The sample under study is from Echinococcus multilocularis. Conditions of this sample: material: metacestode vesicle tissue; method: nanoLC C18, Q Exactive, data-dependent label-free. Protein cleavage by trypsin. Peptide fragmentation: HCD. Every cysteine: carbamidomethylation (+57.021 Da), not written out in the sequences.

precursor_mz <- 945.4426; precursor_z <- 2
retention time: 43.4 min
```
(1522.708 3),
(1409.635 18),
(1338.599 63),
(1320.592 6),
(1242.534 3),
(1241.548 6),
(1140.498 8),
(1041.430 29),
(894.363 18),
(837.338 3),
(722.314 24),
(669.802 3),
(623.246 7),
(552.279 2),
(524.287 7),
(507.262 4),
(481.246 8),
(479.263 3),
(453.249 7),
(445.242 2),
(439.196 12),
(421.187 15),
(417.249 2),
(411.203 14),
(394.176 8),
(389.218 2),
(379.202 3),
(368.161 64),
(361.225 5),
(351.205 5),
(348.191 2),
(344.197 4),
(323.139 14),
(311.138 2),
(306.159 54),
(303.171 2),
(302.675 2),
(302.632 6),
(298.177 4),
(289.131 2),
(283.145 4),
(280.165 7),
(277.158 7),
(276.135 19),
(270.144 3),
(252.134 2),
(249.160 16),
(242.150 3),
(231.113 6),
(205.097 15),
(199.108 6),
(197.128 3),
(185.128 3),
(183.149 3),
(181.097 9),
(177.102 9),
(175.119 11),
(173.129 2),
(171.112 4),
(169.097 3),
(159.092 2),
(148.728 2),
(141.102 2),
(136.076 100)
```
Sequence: GFYIAPTVFGDVSDDMR - secure
PTMs: none | Monoisotopic mass: 1888.8665 Da | Error: +2.2 ppm | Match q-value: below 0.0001 | Protein match: Aldehyde dehydrogenase mitochondrial (EmuJ_000389100, A0A068Y3K4) | Location: 365-381 | Neutral mass: 1888.871 Da | Residues the ladder does not order: G1-F2, S13-D14
Fragment ions:
```
(1522.708 3) (y14),
(1409.635 18) (y13),
(1338.599 63) (y12),
(1320.592 6) (y12-H2O),
(1242.534 3) (unknown),
(1241.548 6) (y11),
(1140.498 8) (y10),
(1041.430 29) (y9),
(894.363 18) (y8),
(837.338 3) (y7),
(722.314 24) (y6),
(669.802 3) (y12++),
(623.246 7) (y5),
(552.279 2) (b5),
(524.287 7) (a5),
(507.262 4) (unknown),
(481.246 8) (b4),
(479.263 3) (unknown),
(453.249 7) (a4),
(445.242 2) (YIAP internal),
(439.196 12) (unknown),
(421.187 15) (y3),
(417.249 2) (unknown),
(411.203 14) (unknown),
(394.176 8) (unknown),
(389.218 2) (unknown),
(379.202 3) (unknown),
(368.161 64) (b3),
(361.225 5) (unknown),
(351.205 5) (unknown),
(348.191 2) (YIA internal),
(344.197 4) (unknown),
(323.139 14) (unknown),
(311.138 2) (FY internal),
(306.159 54) (y2),
(303.171 2) (unknown),
(302.675 2) (unknown),
(302.632 6) (unknown),
(298.177 4) (PTV internal),
(289.131 2) (y2-NH3),
(283.145 4) (FY-CO internal),
(280.165 7) (PTV-H2O internal),
(277.158 7) (unknown),
(276.135 19) (unknown),
(270.144 3) (APT internal),
(252.134 2) (APT-H2O internal),
(249.160 16) (unknown),
(242.150 3) (unknown),
(231.113 6) (unknown),
(205.097 15) (b2),
(199.108 6) (PT internal),
(197.128 3) (unknown),
(185.128 3) (IA internal),
(183.149 3) (unknown),
(181.097 9) (PT-H2O internal),
(177.102 9) (a2),
(175.119 11) (y1),
(173.129 2) (unknown),
(171.112 4) (PT-CO internal),
(169.097 3) (AP internal),
(159.092 2) (unknown),
(148.728 2) (unknown),
(141.102 2) (AP-CO internal),
(136.076 100) (imm(Y))
```